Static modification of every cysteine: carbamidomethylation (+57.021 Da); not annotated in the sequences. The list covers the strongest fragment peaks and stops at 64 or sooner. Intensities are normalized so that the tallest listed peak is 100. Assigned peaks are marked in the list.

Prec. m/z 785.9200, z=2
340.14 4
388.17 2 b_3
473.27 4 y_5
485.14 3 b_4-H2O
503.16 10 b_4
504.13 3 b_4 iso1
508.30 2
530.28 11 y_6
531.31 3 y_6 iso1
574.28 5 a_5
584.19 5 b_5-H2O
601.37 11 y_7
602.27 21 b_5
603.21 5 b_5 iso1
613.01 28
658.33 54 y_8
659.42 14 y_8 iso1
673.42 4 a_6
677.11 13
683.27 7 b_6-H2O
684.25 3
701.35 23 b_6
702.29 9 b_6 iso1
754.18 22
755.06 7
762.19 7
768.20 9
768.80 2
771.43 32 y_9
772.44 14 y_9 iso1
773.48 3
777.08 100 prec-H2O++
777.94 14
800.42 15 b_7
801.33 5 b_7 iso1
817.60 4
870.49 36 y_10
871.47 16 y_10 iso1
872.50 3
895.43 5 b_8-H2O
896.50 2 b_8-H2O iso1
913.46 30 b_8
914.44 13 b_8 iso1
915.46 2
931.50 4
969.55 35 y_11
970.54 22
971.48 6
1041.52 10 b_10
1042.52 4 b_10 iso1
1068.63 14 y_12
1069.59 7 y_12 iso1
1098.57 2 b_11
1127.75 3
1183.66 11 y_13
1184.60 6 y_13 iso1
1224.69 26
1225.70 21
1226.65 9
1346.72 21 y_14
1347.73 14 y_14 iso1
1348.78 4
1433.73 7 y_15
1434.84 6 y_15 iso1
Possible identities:
* HSYDVVVIGAGGAGLR: almost certain, 99%
Chemical formula: C69H111N21O21 | Explained intensity: 73% | Bonds covered: 11 of 15 | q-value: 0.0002 | Measured neutral mass: 1569.825 Da | Residues the ladder does not order: G12-R16

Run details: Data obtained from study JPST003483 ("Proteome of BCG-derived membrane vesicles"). Derived from Mycobacterium tuberculosis variant bovis BCG. Experimental condition: strain: BCG; material: membrane vesicles; extract: SDS-PAGE in-gel tryptic digest. The peptides result from digestion with trypsin. Recorded on LTQ Orbitrap Velos Pro. Expect fragment mass errors of up to 0.5 m/z.